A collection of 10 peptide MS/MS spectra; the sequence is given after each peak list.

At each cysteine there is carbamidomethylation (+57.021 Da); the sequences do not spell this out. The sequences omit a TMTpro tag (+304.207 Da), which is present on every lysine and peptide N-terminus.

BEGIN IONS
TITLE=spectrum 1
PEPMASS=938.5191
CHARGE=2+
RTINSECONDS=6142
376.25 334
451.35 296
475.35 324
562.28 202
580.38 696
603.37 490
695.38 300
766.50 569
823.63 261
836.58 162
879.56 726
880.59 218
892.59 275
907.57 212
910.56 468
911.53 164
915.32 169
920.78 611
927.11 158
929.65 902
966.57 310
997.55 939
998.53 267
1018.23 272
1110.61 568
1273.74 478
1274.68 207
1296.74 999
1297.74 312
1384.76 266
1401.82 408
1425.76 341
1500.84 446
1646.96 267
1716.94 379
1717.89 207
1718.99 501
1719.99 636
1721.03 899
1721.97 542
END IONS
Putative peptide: AVQYLSSQDEK [confident]
Share of listed intensity explained: 69%
Cleavages seen: 10 of 10
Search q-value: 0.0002
Organism: Homo sapiens
Order not shown by the fragments: none
Fragment assignments:
m/z 376.25: b1
m/z 451.35: y1
m/z 475.35: b2
m/z 580.38: y2
m/z 603.37: b3
m/z 695.38: y3
m/z 766.50: b4
m/z 823.63: y4
m/z 879.56: b5
m/z 880.59: b5 isotope
m/z 892.59: y5-H2O
m/z 910.56: y5
m/z 911.53: y5 isotope
m/z 929.65: parent-H2O(2+)
m/z 966.57: b6
m/z 997.55: y6
m/z 998.53: y6 isotope
m/z 1110.61: y7
m/z 1273.74: y8
m/z 1274.68: y8 isotope
m/z 1296.74: b9
m/z 1297.74: b9 isotope
m/z 1384.76: y9-NH3
m/z 1401.82: y9
m/z 1425.76: b10
m/z 1500.84: y10

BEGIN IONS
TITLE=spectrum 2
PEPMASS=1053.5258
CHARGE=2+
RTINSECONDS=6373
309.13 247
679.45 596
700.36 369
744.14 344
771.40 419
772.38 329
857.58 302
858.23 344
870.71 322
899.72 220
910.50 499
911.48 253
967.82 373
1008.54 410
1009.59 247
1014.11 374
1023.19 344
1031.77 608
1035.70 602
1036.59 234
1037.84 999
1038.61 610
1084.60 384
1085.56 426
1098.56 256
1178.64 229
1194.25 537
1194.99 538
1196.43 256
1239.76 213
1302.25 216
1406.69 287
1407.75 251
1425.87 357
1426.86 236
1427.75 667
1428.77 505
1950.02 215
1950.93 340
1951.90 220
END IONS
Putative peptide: GMADSLESTPLPSPEDR [probable]
Share of listed intensity explained: 32%
Cleavages seen: 4 of 16
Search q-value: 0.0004
Organism: Homo sapiens
Order not shown by the fragments: G1-D4, S5-E7, S8-T9, P10-L11, P12-R17
Fragment assignments:
m/z 679.45: b4
m/z 700.36: y6
m/z 910.50: y8
m/z 911.48: y8 isotope
m/z 1008.54: b7
m/z 1009.59: b7 isotope
m/z 1098.56: y10
m/z 1178.64: b9-H2O
m/z 1196.43: b9
m/z 1406.69: b11
m/z 1407.75: b11 isotope
m/z 1427.75: y13
m/z 1428.77: y13 isotope

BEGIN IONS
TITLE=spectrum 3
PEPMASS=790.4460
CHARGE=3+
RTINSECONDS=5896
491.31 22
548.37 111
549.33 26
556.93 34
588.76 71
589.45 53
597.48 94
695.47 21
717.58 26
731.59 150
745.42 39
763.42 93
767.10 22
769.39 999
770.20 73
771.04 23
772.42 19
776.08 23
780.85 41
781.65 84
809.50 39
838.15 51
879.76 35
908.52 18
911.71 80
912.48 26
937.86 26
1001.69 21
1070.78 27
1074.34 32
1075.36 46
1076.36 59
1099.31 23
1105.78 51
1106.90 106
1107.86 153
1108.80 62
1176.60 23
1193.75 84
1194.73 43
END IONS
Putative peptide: LKMPDMHVNM[+15.9949]PK [confident]
Share of listed intensity explained: 25%
Cleavages seen: 6 of 11
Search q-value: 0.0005
Organism: Homo sapiens
Order not shown by the fragments: L1-M3, P4-D5, M6-H7, P11-K12
Fragment assignments:
m/z 491.31: b3(2+)
m/z 548.37: y2
m/z 549.33: y2 isotope
m/z 597.48: b5(2+)
m/z 695.47: y3
m/z 731.59: b7(2+)
m/z 809.50: y4
m/z 838.15: b9(2+)
m/z 908.52: y5
m/z 911.71: b10(2+)
m/z 1176.60: y7
m/z 1193.75: b5
m/z 1194.73: b5 isotope

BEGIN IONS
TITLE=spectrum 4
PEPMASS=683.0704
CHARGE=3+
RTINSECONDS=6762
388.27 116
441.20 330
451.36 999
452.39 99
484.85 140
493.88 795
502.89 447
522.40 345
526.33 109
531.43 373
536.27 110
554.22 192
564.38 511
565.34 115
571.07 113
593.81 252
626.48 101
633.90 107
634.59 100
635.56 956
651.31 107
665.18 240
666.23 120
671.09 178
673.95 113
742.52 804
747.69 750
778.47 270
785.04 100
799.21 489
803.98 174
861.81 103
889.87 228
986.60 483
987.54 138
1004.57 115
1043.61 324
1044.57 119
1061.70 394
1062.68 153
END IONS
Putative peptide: M[+15.9949]LDILAEYLTIK [confident]
Share of listed intensity explained: 35%
Cleavages seen: 6 of 11
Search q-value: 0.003
Organism: Homo sapiens
Order not shown by the fragments: M1-A6
Fragment assignments:
m/z 451.36: y1
m/z 452.39: y1 isotope
m/z 536.27: y6(2+)
m/z 554.22: b7(2+)
m/z 564.38: y2
m/z 626.48: b8-H2O(2+)
m/z 635.56: b8(2+)
m/z 665.18: y3
m/z 666.23: y3 isotope
m/z 778.47: y4
m/z 799.21: b11(2+)

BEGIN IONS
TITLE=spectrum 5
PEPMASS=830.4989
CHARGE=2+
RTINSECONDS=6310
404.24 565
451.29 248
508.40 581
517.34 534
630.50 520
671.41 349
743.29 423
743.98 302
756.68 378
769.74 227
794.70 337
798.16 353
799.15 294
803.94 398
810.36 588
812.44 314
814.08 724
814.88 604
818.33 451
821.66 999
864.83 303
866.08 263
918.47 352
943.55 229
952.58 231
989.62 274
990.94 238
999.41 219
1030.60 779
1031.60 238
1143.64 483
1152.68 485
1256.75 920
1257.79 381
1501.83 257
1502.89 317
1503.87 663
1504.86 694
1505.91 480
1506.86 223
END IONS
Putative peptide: VIISNSAYGK [confident]
Share of listed intensity explained: 46%
Cleavages seen: 8 of 9
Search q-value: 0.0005
Organism: Homo sapiens
Order not shown by the fragments: N5-S6
Fragment assignments:
m/z 404.24: b1
m/z 451.29: y1
m/z 508.40: y2
m/z 517.34: b2
m/z 630.50: b3
m/z 671.41: y3
m/z 821.66: parent-H2O(2+)
m/z 918.47: b6
m/z 943.55: y6
m/z 989.62: b7
m/z 1030.60: y7
m/z 1031.60: y7 isotope
m/z 1143.64: y8
m/z 1152.68: b8
m/z 1256.75: y9
m/z 1257.79: y9 isotope

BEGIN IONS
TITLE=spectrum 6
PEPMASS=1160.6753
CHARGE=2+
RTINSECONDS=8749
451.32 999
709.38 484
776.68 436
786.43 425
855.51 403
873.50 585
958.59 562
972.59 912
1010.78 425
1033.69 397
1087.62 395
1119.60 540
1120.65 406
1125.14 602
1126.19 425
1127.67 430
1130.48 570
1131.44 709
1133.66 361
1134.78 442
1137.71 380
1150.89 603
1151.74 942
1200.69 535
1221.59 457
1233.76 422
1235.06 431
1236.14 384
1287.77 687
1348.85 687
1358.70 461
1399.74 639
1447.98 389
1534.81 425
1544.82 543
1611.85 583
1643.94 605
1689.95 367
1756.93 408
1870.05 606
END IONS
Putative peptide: QVVNQVWEAADVLIK [confident]
Share of listed intensity explained: 45%
Cleavages seen: 9 of 14
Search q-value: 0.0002
Organism: Homo sapiens
Order not shown by the fragments: Q1-V3, N4-Q5, W7-E8, A10-D11
Fragment assignments:
m/z 451.32: y1
m/z 776.68: y4
m/z 855.51: b5-H2O
m/z 873.50: b5
m/z 972.59: b6
m/z 1033.69: y7
m/z 1151.74: parent-H2O(2+)
m/z 1287.77: b8
m/z 1348.85: y9
m/z 1358.70: b9
m/z 1447.98: y10
m/z 1544.82: b11
m/z 1643.94: b12
m/z 1689.95: y12
m/z 1756.93: b13
m/z 1870.05: b14

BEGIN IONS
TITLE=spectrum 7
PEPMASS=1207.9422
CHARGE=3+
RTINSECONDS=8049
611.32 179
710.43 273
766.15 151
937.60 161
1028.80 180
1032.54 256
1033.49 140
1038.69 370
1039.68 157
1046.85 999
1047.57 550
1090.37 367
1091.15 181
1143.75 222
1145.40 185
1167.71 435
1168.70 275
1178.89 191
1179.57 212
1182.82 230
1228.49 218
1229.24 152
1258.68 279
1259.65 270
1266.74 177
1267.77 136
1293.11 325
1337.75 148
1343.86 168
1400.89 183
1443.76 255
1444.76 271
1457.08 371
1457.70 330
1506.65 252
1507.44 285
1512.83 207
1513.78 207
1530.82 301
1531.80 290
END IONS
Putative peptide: SCHDLDLLGQSPGWGQTQAVETNIVCK [confident]
Share of listed intensity explained: 75%
Cleavages seen: 12 of 26
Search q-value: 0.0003
Organism: Homo sapiens
Order not shown by the fragments: S1-D6, G9-Q10, P12-Q16, T17-Q18, N23-I24, C26-K27
Fragment assignments:
m/z 611.32: y2
m/z 710.43: y3
m/z 766.15: b11(2+)
m/z 937.60: y5
m/z 1028.80: b16(2+)
m/z 1032.54: b6
m/z 1033.49: b6 isotope
m/z 1038.69: y6
m/z 1039.68: y6 isotope
m/z 1046.85: y16(2+)
m/z 1090.37: y17(2+)
m/z 1167.71: y7
m/z 1168.70: y7 isotope
m/z 1178.89: b19(2+)
m/z 1182.82: y19(2+)
m/z 1228.49: b20(2+)
m/z 1258.68: b8
m/z 1259.65: b8 isotope
m/z 1266.74: y8
m/z 1267.77: y8 isotope
m/z 1293.11: b21(2+)
m/z 1337.75: y9
m/z 1443.76: b10
m/z 1444.76: b10 isotope
m/z 1457.08: b24(2+)
m/z 1506.65: b25(2+)
m/z 1512.83: b11-H2O
m/z 1530.82: b11
m/z 1531.80: b11 isotope

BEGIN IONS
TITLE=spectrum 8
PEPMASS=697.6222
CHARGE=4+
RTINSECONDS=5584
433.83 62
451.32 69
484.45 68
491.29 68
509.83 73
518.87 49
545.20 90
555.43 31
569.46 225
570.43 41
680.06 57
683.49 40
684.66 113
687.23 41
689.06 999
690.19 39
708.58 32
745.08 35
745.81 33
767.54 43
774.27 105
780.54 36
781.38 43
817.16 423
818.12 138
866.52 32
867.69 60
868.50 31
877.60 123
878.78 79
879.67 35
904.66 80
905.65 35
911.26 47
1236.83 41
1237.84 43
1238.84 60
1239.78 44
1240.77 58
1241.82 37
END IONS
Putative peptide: YMPAVTSTPTVNQHETSTSK [probable]
Share of listed intensity explained: 29%
Cleavages seen: 7 of 19
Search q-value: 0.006
Organism: Homo sapiens
Order not shown by the fragments: M2-A4, P9-S19
Fragment assignments:
m/z 451.32: y1
m/z 545.20: y12(3+)
m/z 569.46: b8-H2O(2+)
m/z 767.54: b4
m/z 774.27: y19(3+)
m/z 817.16: y12(2+)
m/z 866.52: b5
m/z 867.69: y13(2+)
m/z 911.26: y14(2+)

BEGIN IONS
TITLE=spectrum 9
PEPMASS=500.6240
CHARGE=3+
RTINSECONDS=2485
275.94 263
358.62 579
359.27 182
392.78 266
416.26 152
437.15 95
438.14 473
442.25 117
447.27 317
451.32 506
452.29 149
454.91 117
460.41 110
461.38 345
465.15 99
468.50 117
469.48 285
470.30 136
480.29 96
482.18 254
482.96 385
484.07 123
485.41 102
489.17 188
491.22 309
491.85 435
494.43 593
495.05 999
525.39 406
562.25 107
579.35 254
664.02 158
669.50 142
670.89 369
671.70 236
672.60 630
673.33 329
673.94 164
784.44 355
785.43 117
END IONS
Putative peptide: HQVDHQK [confident]
Share of listed intensity explained: 25%
Cleavages seen: 5 of 6
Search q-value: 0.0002
Organism: Homo sapiens
Order not shown by the fragments: Q2-V3
Fragment assignments:
m/z 392.78: b4(2+)
m/z 416.26: y4(2+)
m/z 442.25: b1
m/z 451.32: y1
m/z 452.29: y1 isotope
m/z 461.38: b5(2+)
m/z 525.39: b6(2+)
m/z 579.35: y2
m/z 669.50: b3
m/z 784.44: b4
m/z 785.43: b4 isotope

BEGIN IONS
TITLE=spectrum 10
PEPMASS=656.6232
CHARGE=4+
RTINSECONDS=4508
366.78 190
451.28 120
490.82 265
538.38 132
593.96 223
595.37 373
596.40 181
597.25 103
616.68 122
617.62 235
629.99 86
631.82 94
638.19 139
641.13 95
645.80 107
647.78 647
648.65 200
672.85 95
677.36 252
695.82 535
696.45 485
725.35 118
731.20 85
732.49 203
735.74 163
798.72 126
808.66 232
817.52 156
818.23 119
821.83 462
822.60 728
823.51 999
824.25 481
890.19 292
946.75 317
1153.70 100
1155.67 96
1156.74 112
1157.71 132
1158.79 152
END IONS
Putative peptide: DKQPNAQPQYLHGSK [confident]
Share of listed intensity explained: 44%
Cleavages seen: 9 of 14
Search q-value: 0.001
Organism: Homo sapiens
Order not shown by the fragments: D1-Q3, P4-A6, P8-Q9
Fragment assignments:
m/z 366.78: y4(2+)
m/z 451.28: y1
m/z 490.82: b3(2+)
m/z 538.38: y2
m/z 595.37: y3
m/z 617.62: y8(2+)
m/z 631.82: b6(2+)
m/z 677.36: b12(3+)
m/z 695.82: b7(2+)
m/z 725.35: b14(3+)
m/z 732.49: y4
m/z 735.74: y14(3+) or b8-H2O(2+)
m/z 808.66: b9(2+)
m/z 822.60: y12(2+)
m/z 890.19: b10(2+)
m/z 946.75: b11(2+)

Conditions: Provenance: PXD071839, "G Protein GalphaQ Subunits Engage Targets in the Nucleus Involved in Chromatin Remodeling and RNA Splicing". Derived from Homo sapiens. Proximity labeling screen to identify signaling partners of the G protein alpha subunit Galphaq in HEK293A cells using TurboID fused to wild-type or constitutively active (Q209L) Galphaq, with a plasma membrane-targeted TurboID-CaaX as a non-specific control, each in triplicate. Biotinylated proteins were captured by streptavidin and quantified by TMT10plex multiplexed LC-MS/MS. Experimental condition: strain: HEK293A; material: cells; extract: streptavidin pulldown of biotinylated proteins; multiplexed conditions: Galphaq(Q209L)-TurboID, Galphaq(wild type)-TurboID, TurboID-CaaX control. Protease for the digest: trypsin. Recorded with CID fragmentation (instrument: Orbitrap Fusion). Fragment tolerance: 0.5 m/z.